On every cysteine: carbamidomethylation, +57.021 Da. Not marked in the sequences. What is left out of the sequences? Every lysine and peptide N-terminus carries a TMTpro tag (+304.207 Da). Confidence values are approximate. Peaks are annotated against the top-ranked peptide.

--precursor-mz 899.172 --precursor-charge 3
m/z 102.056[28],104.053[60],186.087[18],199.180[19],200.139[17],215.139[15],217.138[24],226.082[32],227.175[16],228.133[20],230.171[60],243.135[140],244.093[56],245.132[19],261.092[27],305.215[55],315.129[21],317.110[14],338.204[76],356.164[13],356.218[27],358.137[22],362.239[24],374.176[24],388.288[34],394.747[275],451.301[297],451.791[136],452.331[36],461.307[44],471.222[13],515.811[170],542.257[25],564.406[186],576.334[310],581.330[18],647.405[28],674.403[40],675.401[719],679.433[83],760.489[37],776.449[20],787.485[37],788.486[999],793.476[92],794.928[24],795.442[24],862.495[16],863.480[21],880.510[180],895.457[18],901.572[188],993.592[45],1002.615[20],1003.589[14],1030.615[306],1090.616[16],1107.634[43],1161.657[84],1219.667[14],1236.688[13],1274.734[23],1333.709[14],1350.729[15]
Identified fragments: 102.056 = immonium E, 104.053 = immonium M, 186.087 = int(AN), 199.180 = int(II-CO), 200.139 = int(NL-CO), 215.139 = int(IE-CO), 217.138 = int(ML-CO), 226.082 = int(NE-H2O), 227.175 = int(II), 228.133 = int(NL), 243.135 = int(IE), 244.093 = int(NE), 245.132 = int(ML), 261.092 = int(EM), 305.215 = tag ion, 315.129 = int(ANE), 317.110 = int(SND), 356.164 = int(IEM-H2O), 356.218 = int(IIE), 358.137 = int(NEN), 362.239 = b_1, 374.176 = int(IEM), 461.307 = b_2, 471.222 = int(NENL), 564.406 = y_2, 576.334 = b_3, 647.405 = a_4, 675.401 = b_4, 679.433 = y_3, 760.489 = a_5, 776.449 = y_4-NH3, 788.486 = b_5, 793.476 = y_4, 862.495 = y_5-H2O, 863.480 = y_5-NH3, 880.510 = y_5, 901.572 = b_6, 993.592 = y_6, 1002.615 = a_7, 1030.615 = b_7, 1090.616 = y_7-NH3, 1107.634 = y_7, 1161.657 = b_8, 1236.688 = y_8, 1274.734 = b_9, 1333.709 = y_9-NH3, 1350.729 = y_9
Hits: {"GVDVIIEMLANENLSNDLK": "confident, 99%"}
Formula: C105[13C]14H201N25[15N]4O38S
Monoisotopic mass: 2694.4759 Da
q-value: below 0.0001
Observed mass: 2694.494 Da

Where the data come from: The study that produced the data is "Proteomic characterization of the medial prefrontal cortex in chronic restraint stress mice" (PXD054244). The sample is from Mus musculus. Peptides were generated by digestion with trypsin. Tandem mass spectra were obtained on Orbitrap Fusion Lumos.